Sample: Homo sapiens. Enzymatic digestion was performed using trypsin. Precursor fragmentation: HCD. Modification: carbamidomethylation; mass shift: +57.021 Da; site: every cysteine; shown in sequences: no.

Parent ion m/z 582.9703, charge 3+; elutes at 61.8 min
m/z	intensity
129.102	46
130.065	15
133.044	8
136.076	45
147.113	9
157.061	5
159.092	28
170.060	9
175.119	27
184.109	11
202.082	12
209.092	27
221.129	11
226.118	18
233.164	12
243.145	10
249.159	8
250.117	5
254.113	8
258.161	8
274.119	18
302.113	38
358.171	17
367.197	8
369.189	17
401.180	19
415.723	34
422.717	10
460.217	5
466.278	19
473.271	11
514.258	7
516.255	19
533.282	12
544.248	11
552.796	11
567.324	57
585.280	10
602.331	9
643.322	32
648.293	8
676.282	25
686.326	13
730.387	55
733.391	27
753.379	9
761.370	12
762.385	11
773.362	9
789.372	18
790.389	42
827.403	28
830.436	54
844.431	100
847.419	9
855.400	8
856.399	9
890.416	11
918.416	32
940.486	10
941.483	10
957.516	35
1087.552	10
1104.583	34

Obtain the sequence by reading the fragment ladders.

Precursor: m/z 582.9703; charge: 3+; neutral mass: 1745.889 Da.

y series, read from the C-terminus, starting from water plus a proton (19.018):
y1 175.119: +156.101 = R
y3 466.278: +291.159 = a gap consistent with K + Y
y4 567.324: +101.046 = T
y5 730.387: +163.063 = Y
y6 844.431: +114.044 = N
y7 957.516: +113.085 = L/I
y8 1104.583: +147.067 = F
MH+ exceeds the last y ion by 642.31, corresponding to an unassigned stretch

Series: b; read from: N-terminus; start: a proton (1.007):
b2 243.145: +242.138 = a gap consistent with E + L/I, or K + N
b3 358.171: +115.026 = D
b4 544.248: +186.077 = W
b5 643.322: +99.074 = V
b6 790.389: +147.067 = F

Result: (242.138 Da)DWVFLNYT(291.159 Da)R, incomplete where a mass is shown. Each L may be isoleucine.

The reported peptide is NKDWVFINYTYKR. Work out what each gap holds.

- NK: calculated 242.138, observed 242.138
- YK: calculated 291.158, observed 291.159
Total: 1745.889 Da calculated, 1745.889 Da from the precursor.

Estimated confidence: almost certain, 99%
What each peak is: y6 844.431, y4 567.324, y5 730.387, Y immonium 136.076, b6 790.389, DW internal 302.113, y7 957.516, y8 1104.583, b5 643.322, W immonium 159.092, y6-NH3 827.403, y1 175.119, DWV internal 401.180, y3 466.278, a4 516.255, DW-CO internal 274.119, b2-NH3 226.118, b3 358.171, b4 544.248, y8++ 552.796, b2 243.145, y7-NH3 iso1 941.483, y7-NH3 940.486, y8-NH3 1087.552, y6++ 422.717, b6-NH3 773.362, y9++ 602.331